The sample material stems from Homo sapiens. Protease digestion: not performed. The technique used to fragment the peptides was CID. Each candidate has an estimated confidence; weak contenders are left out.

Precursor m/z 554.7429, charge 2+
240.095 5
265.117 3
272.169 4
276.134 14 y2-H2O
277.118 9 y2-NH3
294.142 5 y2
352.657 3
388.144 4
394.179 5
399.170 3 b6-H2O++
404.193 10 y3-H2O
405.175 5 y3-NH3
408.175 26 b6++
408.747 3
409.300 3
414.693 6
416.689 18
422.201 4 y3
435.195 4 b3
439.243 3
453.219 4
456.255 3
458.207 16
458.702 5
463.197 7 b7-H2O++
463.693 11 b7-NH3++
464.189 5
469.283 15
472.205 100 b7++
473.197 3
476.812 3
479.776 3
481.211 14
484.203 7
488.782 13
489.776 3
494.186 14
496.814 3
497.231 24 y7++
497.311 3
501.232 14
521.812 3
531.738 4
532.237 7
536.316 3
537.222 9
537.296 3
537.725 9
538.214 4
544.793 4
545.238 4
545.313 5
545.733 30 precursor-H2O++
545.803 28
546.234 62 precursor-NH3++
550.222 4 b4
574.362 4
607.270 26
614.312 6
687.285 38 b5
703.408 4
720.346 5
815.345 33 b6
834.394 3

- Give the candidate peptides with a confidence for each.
  DRYDHQQF
Probability correct: 99%

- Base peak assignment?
  The peak at m/z 472.205 is b7++: the first 7 residues (DRYDHQQ), charge 2+.

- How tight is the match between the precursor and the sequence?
  Expected m/z 554.7440; deviation -1.9 ppm.

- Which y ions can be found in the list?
  y2, y3 and y7.

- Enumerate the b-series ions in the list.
  b3, b4, b5, b6 and b7.